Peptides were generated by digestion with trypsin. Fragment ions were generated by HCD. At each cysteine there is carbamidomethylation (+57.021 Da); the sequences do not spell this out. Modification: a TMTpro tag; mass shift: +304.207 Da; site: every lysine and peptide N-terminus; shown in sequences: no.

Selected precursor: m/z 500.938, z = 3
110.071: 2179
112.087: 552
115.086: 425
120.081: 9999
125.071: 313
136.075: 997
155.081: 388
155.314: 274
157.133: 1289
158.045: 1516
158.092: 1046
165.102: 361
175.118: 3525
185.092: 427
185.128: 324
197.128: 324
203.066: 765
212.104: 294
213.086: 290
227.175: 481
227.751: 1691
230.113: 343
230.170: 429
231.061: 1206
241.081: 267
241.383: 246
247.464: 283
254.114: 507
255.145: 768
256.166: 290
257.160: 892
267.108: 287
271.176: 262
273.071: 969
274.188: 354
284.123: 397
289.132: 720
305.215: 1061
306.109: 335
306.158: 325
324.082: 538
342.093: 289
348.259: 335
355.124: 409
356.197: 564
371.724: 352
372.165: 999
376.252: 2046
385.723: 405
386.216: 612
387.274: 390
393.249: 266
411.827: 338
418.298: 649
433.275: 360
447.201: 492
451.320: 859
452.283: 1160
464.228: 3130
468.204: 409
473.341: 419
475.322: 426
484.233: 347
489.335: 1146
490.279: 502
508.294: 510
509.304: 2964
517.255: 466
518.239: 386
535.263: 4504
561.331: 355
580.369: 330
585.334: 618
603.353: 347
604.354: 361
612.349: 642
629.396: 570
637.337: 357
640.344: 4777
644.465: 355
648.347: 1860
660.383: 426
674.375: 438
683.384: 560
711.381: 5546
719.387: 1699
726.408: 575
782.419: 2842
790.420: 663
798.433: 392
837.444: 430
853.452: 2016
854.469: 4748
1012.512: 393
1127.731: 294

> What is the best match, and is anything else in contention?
{"FGMAAALAGTMR": "99%"}

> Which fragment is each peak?
175.118: y1, 306.158: y2, 464.228: y4, 535.263: y5, 648.347: y6, 719.387: y7, 790.420: y8, 452.283: b1, 509.304: b2, 640.344: b3, 711.381: b4, 782.419: b5, 853.452: b6, 158.092: y1-NH3, 289.132: y2-NH3, 447.201: y4-NH3, 517.255: y5-H2O, 518.239: y5-NH3, 612.349: a3, 683.384: a4, 157.133: internal-AL-CO, 185.128: internal-AL, 212.104: internal-AGT-H2O, 230.113: internal-AGT, 256.166: internal-AAL, 112.087: imm(R-NH3), 120.081: imm(F), 305.215: intact tag

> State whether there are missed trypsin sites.
Zero missed sites.

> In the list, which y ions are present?
y1, y2, y4, y5, y6, y7 and y8.

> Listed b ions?
b1, b2, b3, b4, b5 and b6.

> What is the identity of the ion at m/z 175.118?
Peak at m/z 175.118, assigned y1: the last residue (R), charge 1+.